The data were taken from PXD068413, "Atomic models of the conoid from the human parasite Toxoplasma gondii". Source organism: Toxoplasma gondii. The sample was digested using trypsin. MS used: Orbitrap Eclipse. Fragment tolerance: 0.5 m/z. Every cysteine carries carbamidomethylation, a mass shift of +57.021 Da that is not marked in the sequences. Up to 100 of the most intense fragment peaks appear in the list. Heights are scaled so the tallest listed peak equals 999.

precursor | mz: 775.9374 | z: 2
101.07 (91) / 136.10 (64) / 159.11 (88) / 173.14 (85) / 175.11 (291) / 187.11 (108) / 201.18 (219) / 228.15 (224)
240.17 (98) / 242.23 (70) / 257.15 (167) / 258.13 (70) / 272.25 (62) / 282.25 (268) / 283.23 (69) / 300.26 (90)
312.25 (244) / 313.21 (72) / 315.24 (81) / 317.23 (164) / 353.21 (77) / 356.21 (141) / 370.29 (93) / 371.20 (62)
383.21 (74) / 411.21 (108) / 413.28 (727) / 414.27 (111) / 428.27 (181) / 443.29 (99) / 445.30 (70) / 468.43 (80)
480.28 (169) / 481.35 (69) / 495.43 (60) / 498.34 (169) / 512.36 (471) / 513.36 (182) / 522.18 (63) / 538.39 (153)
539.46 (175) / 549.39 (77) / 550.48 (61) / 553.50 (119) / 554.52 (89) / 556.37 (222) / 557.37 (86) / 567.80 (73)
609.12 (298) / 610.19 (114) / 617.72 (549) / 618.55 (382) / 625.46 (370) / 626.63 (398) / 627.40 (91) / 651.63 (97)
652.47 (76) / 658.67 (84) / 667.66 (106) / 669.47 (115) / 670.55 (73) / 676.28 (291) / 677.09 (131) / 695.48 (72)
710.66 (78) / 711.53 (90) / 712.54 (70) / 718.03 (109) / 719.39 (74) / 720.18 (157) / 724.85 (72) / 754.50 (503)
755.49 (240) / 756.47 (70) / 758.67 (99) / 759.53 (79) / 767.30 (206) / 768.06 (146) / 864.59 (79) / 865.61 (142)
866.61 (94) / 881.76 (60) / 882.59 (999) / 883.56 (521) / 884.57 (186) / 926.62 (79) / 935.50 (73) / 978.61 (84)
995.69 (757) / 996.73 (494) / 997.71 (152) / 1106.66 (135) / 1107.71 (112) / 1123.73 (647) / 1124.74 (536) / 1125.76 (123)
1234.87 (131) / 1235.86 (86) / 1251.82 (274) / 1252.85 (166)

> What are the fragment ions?
  175.11 y1 +R
  312.25 y2 +H
  413.28 y3 +T
  512.36 y4 +V
  625.46 y5 +I
  754.50 y6 +E
  882.59 y7 +Q
  995.69 y8 +L
  498.34 y8(2+)
  1123.73 y9 +Q
  1251.82 y10 +Q
  626.63 y10(2+)
  719.39 y12(2+) +SV
  201.18 b2 +LS
  300.26 b3 +V
  428.27 b4 +Q
  556.37 b5 +Q
  669.47 b6 +L
  926.62 b8 +QE
  495.43 y4-17
  864.59 y7-18
  978.61 y8-17
  1106.66 y9-17
  282.25 b3-18
  411.21 b4-17
  538.39 b5-18
  173.14 a2
  272.25 a3
  767.30 precursor-18(2+)
  414.27 y3 M+1
  513.36 y4 M+1
  557.37 b5 M+1
  755.49 y6 M+1
  883.56 y7 M+1
  996.73 y8 M+1
  1107.71 y9-17 M+1
  1124.74 y9 M+1
  1252.85 y10 M+1

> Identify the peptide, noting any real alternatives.
* LSVQQLQEIVTHR, 0.99